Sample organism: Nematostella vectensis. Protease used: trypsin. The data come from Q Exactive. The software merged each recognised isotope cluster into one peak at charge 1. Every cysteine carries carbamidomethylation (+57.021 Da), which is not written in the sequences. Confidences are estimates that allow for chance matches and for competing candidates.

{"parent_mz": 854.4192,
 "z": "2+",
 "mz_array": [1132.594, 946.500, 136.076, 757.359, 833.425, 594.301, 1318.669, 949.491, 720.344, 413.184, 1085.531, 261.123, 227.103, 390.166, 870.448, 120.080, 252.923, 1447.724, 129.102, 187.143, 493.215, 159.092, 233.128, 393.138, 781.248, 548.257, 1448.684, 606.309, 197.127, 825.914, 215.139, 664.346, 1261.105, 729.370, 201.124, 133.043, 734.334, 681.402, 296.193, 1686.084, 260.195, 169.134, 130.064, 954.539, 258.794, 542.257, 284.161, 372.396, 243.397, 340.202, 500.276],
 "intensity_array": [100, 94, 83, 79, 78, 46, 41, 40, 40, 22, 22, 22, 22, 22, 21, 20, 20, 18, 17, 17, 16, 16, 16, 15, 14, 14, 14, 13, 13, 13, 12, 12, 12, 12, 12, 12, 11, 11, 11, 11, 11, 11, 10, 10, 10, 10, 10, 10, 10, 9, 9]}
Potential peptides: {"YPEWWLLNLACSR": "near certain, 99%"}
Modifications: only the fixed ones | Formula: C80H114N20O20S | Calculated monoisotopic mass: 1706.8239 Da | Precursor mass error: -0.0 ppm | Bond coverage: 8 of 12 | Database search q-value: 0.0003 | Protein: medium-chain acyl-CoA ligase (NEMVEDRAFT_v1g182669, A7RW67) | Location: 7-19 | Order not shown by the fragments: Y1-P2, A10-R13
Assignments: imm(C(cam)) 133.043, imm(Y) 136.076, imm(W) 159.092, int. PE 227.103, a2 233.128, b2 261.123, b3 390.166, int. PEW 413.184, y4 493.215, y5 606.309, y6 720.344, y7 833.425, y8 946.500, y9 1132.594, y10 1318.669, y11 1447.724